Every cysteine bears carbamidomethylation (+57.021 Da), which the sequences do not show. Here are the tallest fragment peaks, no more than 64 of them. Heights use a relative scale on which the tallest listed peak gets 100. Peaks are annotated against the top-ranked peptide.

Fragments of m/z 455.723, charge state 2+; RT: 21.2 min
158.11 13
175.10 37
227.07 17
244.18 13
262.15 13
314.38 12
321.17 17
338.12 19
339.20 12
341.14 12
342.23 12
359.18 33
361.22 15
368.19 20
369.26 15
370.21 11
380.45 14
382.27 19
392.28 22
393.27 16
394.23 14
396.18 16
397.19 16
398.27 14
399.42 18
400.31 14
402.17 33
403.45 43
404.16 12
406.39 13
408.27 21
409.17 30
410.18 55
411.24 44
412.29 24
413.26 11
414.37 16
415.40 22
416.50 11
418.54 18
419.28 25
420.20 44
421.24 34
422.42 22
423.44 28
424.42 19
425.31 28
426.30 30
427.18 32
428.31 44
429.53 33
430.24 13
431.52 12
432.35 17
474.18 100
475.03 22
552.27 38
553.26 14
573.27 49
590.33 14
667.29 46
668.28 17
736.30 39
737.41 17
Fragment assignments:
158.11: y1-NH3
175.10: y1
227.07: b2-NH3
244.18: b2
321.17: y2-NH3
338.12: y2
341.14: b3-H2O
359.18: b3
474.18: b4
475.03: b4 13C
552.27: y4
553.26: y4 13C
573.27: b5
667.29: y5
668.28: y5 13C
736.30: b6
737.41: b6 13C
Suggested sequence: SRDDVYR, very high, 99%
Modified residues: none | Molecular formula: C37H59N13O14 | Monoisotopic mass: 909.4304 Da | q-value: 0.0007 | Measured neutral mass: 909.431 Da | Order not fixed by the main ion series: S1-R2

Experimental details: This one is from Trypanosoma cruzi Dm28c. Experimental condition: strain: Dm28c; genotype: wild type. Proteins were digested with trypsin. The experiment used LTQ Orbitrap XL ETD as its mass spectrometer. Fragment tolerance: 0.5 m/z.